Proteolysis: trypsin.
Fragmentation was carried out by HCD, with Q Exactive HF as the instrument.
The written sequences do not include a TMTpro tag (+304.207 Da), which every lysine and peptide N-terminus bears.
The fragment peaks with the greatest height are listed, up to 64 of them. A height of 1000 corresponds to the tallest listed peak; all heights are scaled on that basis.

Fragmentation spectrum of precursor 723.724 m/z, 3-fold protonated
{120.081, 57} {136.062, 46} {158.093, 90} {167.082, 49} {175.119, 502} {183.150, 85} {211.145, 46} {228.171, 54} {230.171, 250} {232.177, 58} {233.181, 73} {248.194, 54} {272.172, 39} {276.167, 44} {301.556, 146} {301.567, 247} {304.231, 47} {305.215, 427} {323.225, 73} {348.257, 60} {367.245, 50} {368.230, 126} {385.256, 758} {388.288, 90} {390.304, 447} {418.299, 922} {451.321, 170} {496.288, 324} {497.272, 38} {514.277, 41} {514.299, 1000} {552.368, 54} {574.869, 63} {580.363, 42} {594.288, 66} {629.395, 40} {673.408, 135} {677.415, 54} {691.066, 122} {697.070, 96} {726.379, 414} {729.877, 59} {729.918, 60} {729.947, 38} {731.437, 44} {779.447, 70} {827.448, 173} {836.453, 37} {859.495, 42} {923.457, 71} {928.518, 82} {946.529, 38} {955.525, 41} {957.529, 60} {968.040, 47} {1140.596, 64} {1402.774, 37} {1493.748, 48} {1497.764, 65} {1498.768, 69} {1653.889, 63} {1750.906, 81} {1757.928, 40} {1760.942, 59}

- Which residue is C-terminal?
  R, that is, arginine.

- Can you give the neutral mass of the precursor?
  The neutral mass is 2168.150 Da, from (m/z − 1.00728) × 3.

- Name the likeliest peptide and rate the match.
  LPNSKQS(+79.97)PDEPLR 99%

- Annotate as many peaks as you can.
  158.093 = y1-NH3, 175.119 = y1, 183.150 = internal-PL-CO, 211.145 = internal-PL, 305.215 = intact tag, 367.245 = y3-H2O, 368.230 = y3-NH3, 385.256 = y3, 390.304 = a1, 418.299 = b1, 496.288 = y4-H2O, 497.272 = y4-NH3, 514.299 = y4, 574.869 = b5 2+, 629.395 = b3, 673.408 = b7-H3PO4 2+, 691.066 = precursor-H3PO4 3+, 726.379 = y6, 731.437 = internal-PNSK, 779.447 = b9-H3PO4 2+, 827.448 = y12-H3PO4 2+, 859.495 = internal-PNSKQ, 923.457 = y8-H3PO4, 1653.889 = y12-H3PO4

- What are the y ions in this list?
  y1, y3, y4 and y6.

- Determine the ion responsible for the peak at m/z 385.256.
  m/z 385.256 is y3: the last 3 residues (PLR), charge 1+.

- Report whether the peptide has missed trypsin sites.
  1, after K5.